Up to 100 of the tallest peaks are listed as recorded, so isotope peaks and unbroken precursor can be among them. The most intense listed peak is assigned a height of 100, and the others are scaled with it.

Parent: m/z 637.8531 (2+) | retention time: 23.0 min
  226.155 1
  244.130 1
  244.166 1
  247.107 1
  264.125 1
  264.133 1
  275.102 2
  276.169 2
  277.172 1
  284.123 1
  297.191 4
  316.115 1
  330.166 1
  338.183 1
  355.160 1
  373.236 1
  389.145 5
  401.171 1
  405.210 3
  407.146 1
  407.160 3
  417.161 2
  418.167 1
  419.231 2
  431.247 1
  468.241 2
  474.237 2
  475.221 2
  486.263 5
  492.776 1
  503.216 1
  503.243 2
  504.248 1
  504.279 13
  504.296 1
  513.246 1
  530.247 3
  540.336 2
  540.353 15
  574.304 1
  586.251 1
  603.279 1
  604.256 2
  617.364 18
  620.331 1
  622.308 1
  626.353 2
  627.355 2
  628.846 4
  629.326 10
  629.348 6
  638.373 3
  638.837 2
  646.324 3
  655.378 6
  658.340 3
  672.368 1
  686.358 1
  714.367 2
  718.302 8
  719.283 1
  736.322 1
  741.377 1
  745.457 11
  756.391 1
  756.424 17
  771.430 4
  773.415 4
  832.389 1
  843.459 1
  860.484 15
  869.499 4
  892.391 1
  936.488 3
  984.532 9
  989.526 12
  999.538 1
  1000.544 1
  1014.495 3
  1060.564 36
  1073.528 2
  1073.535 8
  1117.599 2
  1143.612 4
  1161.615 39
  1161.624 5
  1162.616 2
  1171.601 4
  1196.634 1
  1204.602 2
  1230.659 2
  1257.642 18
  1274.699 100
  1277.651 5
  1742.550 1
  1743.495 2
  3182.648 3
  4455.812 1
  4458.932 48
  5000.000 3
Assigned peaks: 276.169 y2, 405.210 y3, 504.279 y4, 617.364 y5, 745.457 y6, 373.236 y6^2+, 860.484 y7, 989.526 y8, 1060.564 y9, 1161.615 y10, 530.247 b5, 658.340 b6, 771.430 b7, 999.538 b9, 486.263 y4-H2O, 843.459 y7-NH3, 1143.612 y10-H2O, 628.846 p-H2O^2+, 629.348 p-NH3^2+, 1274.699 p, 316.115 int AED, 330.166 int VET, 417.161 int TAED, 418.167 int TAED isotope, 1000.544 b9 isotope, 1162.616 y10 isotope
Ranked matches:
* ITAEDKIVETR: high
Modifications: none
Elemental formula: C54H95N15O20
Backbone bonds with an ion: 9 of 10
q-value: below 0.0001
Order taken from the database: T10-R11
Likely interfering peptide: QYDITDPAKPK/2 at m/z 638.33, with 244.166 y2, 407.160 b3, 540.353 y5, 655.378 y6, 736.322 b6, 756.424 y7, 984.532 y9

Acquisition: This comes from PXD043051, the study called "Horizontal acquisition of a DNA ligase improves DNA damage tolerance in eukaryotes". Sample origin: Adineta vaga. Recorded for this sample: material: whole animal soluble protein extract. Enzymatic digestion was performed using trypsin. These spectra were measured on timsTOF Pro.